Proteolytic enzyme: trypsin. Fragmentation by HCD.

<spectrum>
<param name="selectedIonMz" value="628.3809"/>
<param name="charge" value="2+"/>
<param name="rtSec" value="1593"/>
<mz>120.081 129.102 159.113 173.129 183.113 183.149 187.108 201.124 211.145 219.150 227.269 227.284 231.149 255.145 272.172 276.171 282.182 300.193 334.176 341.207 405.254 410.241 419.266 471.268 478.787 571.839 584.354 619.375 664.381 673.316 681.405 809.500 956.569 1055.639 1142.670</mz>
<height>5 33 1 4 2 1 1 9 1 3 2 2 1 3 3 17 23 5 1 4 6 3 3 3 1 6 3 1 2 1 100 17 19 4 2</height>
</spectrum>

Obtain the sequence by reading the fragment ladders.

The precursor has m/z 628.3809 and charge 2+, which gives a neutral mass of 1254.747 Da.

y ions in order from the C-terminus, measured from water plus a proton (19.018):
y2 272.172: +253.154 = tentatively P + R, order unknown
y4 471.268: +199.096 = tentatively A + Q, order unknown
y5 584.354: +113.086 = L/I
y6 681.405: +97.051 = P
y7 809.500: +128.095 = K
y8 956.569: +147.069 = F
y9 1055.639: +99.070 = V
y10 1142.670: +87.031 = S
The whole peptide (MH+) lies 113.08 above the last y ion, matching L/I

b ladder from the N-terminus, baseline proton = 1.007:
b2 201.124: +200.117 = tentatively L/I + S, or T + V, order unknown
b3 300.193: +99.069 = V

That gives LSVFKPL<gap 199.096><gap 253.154>; these steps do not settle the rest. Any L could be I.

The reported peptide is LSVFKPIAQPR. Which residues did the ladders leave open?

AQ accounts for the 199.096 gap (calc. 199.096).
PR accounts for the 253.154 gap (calc. 253.154).
Total: 1254.745 Da calculated, 1254.747 Da from the precursor.

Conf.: secure
Peak annotations: 272.172 y2, 471.268 y4, 584.354 y5, 681.405 y6, 341.207 y6++, 809.500 y7, 405.254 y7++, 956.569 y8, 478.787 y8++, 1055.639 y9, 1142.670 y10, 571.839 y10++, 201.124 b2, 300.193 b3, 255.145 y2-NH3, 664.381 y6-NH3, 183.113 b2-H2O, 282.182 b3-H2O, 173.129 a2, 619.375 p-H2O++, 159.113 SV-CO internal, 183.149 PI-CO internal, 187.108 SV internal, 211.145 PI internal, 276.171 FK internal, 334.176 SVF internal, 410.241 PIAQ internal, 120.081 F immonium